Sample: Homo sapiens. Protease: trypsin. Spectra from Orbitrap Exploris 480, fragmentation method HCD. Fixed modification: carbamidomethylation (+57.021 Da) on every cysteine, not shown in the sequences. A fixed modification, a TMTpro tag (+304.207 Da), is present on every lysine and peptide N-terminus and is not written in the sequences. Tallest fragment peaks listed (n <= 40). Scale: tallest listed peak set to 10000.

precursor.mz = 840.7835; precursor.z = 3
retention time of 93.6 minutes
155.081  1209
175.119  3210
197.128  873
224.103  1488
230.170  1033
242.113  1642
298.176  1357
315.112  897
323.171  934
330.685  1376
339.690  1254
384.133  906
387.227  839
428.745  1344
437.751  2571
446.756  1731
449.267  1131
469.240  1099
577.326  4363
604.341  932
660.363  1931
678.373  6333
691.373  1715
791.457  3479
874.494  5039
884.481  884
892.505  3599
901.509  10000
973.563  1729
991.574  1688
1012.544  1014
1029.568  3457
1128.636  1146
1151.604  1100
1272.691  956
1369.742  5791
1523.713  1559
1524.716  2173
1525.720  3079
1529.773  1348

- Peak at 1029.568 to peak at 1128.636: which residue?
  The residue mass of valine (V) is 99.068, which matches the gap of 99.068.

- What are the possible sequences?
  GSQTLTVCPGSVQPLSSQTLR
Chance of being right: 99%

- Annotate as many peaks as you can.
  y_8 at 901.509; b_4 at 678.373; y_13 at 1369.742; b_6-H2O at 874.494; b_3 at 577.326; b_6 at 892.505; b_5 at 791.457; y_9 at 1029.568; y_1 at 175.119; b_4-H2O at 660.363; b_7-H2O at 973.563; y_6 at 691.373; b_7 at 991.574; internal PGS at 242.113; internal PGS-H2O at 224.103; internal PLS at 298.176; y_14 at 1529.773; internal PG at 155.081; y_10 at 1128.636; b_2 at 449.267; b_8 at 1151.604; internal PGSVQ at 469.240; y_9-NH3 at 1012.544; y_12 at 1272.691; y_5 at 604.341; internal CPG at 315.112; y_8-NH3 at 884.481

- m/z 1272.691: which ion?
  m/z 1272.691 is y_12: the last 12 residues (GSVQPLSSQTLR), charge 1+.

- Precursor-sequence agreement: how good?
  That is an error of -2.0 ppm, since the calculated m/z is 840.7852.

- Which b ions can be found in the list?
  b2, b3, b4, b5, b6, b7 and b8.

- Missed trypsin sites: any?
  No site was missed.